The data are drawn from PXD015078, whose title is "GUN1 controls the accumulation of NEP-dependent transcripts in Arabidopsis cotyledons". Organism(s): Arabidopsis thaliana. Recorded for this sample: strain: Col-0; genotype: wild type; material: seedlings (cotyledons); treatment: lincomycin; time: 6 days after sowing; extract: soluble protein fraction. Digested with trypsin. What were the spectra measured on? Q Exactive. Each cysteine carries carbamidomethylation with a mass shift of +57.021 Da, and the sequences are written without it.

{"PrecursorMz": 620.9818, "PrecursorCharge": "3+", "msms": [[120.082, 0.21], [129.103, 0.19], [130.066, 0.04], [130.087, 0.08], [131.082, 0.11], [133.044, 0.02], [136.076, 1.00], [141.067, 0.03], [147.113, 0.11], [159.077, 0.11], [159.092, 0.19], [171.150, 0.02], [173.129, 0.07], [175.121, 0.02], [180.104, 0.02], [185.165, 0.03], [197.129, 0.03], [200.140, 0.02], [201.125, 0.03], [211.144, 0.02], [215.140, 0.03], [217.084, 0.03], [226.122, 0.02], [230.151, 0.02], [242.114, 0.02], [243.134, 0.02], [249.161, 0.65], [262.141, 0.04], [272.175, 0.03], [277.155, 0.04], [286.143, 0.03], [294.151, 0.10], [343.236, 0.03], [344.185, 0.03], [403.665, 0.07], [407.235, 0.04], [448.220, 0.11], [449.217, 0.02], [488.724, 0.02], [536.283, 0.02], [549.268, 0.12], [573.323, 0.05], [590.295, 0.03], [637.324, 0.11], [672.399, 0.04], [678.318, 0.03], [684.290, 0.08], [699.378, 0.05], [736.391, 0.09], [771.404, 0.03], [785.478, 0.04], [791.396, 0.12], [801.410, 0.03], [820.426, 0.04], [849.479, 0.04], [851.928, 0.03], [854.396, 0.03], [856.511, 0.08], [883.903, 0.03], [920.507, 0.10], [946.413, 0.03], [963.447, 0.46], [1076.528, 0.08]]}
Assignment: GTTDCLGHVALVTELM[+15.9949]K (confidence 99%)
Precursor error: +6.1 ppm
Neutral mass: 1859.924 Da
Order taken from the database: G1-T2, D4-V9
Ions assigned:
y1: 147.113
y2: 294.151
y3: 407.235
y4: 536.283
y5: 637.324
y6: 736.391
y7: 849.479
y8: 920.507
y14²⁺: 801.410
y15²⁺: 851.928
b2: 159.077
y1-H2O: 129.103
y1-NH3: 130.087
y2-CH4SO: 230.151
y3-CH4SO: 343.236
y5-CH4SO: 573.323
y6-CH4SO: 672.399
y7-CH4SO: 785.478
y8-CH4SO: 856.511
b2-H2O: 141.067
b3-H2O: 242.114
a2: 131.082
Imm-C(cam): 133.044